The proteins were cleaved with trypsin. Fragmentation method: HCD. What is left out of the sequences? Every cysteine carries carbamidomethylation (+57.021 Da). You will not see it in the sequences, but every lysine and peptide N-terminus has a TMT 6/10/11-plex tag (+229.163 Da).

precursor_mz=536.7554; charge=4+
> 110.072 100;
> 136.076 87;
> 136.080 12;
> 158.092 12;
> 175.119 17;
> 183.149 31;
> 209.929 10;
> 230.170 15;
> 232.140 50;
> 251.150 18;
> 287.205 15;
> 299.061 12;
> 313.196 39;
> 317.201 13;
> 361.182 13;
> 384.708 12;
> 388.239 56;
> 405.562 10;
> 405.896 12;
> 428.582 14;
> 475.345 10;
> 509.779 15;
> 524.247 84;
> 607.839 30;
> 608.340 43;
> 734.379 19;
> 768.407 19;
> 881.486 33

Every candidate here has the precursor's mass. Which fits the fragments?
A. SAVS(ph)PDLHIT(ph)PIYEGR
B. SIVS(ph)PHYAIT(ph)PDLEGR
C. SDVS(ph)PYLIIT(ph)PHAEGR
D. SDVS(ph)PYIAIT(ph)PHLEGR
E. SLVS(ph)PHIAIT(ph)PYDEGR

Which one? A, SAVS(ph)PDLHIT(ph)PIYEGR. Count the b and y ions that match: 7 for A, 4 for B, 4 for C, 4 for D and 4 for E.

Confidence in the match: high, 99%
Interpreted peaks:
110.072 immonium H
136.076 immonium Y
158.092 y1-17
175.119 y1
230.170 cleaved tag
232.140 y2
251.150 internal LH
317.201 b1
361.182 y3
388.239 b2
509.779 b8-98^2
524.247 y4
734.379 y6
768.407 b6-98
881.486 b7-98